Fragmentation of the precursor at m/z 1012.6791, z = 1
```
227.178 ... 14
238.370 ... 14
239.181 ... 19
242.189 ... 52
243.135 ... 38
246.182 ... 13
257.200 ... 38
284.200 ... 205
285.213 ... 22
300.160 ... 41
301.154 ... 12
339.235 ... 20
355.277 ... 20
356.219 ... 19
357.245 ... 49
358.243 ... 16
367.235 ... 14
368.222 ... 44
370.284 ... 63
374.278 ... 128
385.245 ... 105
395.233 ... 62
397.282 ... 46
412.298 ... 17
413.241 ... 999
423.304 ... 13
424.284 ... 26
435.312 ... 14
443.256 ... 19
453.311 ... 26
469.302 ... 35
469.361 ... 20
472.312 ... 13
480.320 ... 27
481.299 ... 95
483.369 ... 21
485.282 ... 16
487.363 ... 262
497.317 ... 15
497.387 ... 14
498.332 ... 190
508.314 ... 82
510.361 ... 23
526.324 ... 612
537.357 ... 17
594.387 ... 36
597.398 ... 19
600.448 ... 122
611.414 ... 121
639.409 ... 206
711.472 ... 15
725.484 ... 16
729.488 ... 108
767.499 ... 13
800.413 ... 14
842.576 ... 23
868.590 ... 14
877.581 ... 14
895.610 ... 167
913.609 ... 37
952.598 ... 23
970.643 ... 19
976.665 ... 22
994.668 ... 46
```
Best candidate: GLIEILKKV
Estimated probability: 0.98
Not ruled out: none found
Modifications: none; Elemental formula: C48H89N11O12; Calculated mass: 1011.6692 Da; Explained intensity: 82%; Protein match: Programmed cell death protein 5 (PDCD5, O14737); Observed mass: 1011.672 Da; Order not shown by the fragments: G1-L2
Marked peaks: 413.241 b4; 526.324 b5; 487.363 y4; 639.409 b6; 284.200 b3; 498.332 a5; 895.610 b8; 374.278 y3; 600.448 y5; 611.414 a6; 729.488 y6; 385.245 a4; 508.314 b5-18; 370.284 internal LKK; 395.233 b4-18; 242.189 internal LK; 994.668 prec-18; 243.135 internal IE; 257.200 internal KK; 469.302 internal LIEI; 842.576 y7; 483.369 internal ILKK; 355.277 internal ILK; 356.219 internal LIE; 711.472 y6-18; 877.581 b8-18; 227.178 internal LI; 246.182 y2; 767.499 b7

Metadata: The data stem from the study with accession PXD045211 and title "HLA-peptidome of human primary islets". Organism: Homo sapiens. Conditions of this sample: material: pancreatic islets; clinical group: non-diabetic donor; treatment: none (untreated); extract: HLA class I-bound peptides (W6/32 immunoprecipitation). No digest: the peptides were measured without adding a protease. Instrument used: timsTOF SCP.